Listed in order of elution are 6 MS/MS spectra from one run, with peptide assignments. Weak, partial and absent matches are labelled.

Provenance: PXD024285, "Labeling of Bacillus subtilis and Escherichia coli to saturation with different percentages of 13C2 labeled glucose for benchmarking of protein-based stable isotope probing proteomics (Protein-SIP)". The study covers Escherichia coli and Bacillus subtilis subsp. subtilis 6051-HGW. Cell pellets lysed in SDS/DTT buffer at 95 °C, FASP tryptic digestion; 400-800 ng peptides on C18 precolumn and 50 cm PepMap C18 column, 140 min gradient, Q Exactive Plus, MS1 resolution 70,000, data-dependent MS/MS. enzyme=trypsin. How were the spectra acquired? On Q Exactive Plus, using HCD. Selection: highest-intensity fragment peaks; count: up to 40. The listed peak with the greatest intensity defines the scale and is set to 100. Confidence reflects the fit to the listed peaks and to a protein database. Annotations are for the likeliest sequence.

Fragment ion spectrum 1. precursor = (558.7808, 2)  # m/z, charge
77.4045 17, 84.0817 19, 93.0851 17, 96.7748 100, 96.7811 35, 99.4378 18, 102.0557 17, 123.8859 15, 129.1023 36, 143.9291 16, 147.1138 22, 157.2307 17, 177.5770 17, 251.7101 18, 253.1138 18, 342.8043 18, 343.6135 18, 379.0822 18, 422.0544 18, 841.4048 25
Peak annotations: no ion series assigned
Putative peptide: none found

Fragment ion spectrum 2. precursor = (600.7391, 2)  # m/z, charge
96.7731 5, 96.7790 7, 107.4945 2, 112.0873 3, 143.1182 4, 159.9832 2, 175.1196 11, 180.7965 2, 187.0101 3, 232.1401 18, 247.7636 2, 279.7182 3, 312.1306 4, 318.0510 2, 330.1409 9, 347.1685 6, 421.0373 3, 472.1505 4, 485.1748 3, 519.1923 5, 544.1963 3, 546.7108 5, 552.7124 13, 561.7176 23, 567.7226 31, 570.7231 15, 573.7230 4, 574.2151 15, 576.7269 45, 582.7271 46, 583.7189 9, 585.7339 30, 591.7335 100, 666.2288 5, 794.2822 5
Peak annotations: no ion series assigned
Putative peptide: no confident match

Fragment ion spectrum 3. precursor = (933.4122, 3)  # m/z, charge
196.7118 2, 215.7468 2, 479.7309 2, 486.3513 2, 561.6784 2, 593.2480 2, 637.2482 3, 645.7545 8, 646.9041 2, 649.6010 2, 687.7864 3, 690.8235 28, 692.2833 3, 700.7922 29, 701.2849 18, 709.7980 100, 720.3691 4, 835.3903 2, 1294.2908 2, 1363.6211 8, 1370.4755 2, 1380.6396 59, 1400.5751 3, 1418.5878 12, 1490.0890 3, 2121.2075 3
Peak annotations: no ion series assigned
Putative peptide: unknown

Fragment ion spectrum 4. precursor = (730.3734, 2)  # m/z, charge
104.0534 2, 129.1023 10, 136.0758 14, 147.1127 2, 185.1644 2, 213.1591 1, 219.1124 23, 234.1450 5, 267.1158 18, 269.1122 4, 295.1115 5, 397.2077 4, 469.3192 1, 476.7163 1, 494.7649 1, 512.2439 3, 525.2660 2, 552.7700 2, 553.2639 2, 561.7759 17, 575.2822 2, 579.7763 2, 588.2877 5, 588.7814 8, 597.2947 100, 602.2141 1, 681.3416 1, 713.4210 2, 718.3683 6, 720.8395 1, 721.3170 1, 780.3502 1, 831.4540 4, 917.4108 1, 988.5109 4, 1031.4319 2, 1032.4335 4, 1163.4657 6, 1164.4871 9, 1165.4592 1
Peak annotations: no ion series assigned
Putative peptide: not identified

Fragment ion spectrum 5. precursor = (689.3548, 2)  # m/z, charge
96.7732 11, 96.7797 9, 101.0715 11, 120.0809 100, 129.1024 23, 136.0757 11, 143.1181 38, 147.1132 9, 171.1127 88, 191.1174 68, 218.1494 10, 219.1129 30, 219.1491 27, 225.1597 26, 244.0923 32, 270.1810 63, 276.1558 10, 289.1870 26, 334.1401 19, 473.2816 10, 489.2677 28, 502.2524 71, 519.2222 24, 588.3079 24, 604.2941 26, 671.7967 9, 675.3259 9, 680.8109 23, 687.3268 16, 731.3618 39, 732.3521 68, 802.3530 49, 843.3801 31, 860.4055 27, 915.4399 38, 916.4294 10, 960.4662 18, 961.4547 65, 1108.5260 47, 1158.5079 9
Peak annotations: no ion series assigned
Putative peptide: not identified

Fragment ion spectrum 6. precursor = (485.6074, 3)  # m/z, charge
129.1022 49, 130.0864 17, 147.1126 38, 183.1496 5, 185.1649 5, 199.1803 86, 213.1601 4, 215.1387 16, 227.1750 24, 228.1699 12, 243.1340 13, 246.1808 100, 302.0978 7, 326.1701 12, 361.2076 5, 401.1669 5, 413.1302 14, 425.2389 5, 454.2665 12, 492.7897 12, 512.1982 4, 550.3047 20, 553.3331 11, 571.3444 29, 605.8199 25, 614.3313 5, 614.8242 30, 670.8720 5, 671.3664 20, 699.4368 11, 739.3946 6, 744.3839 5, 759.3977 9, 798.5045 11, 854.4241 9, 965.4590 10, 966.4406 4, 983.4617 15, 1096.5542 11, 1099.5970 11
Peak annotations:
147.1126  y1 +K
246.1808  y2 +V
614.8242  y10(2+)
671.3664  y11(2+) +I
227.1750  b2 +LI
129.1022  y1-H2O
130.0864  y1-NH3
228.1699  y2-H2O
605.8199  y10-H2O(2+)
199.1803  a2
Putative peptide: LIFNYISMLNVK 75%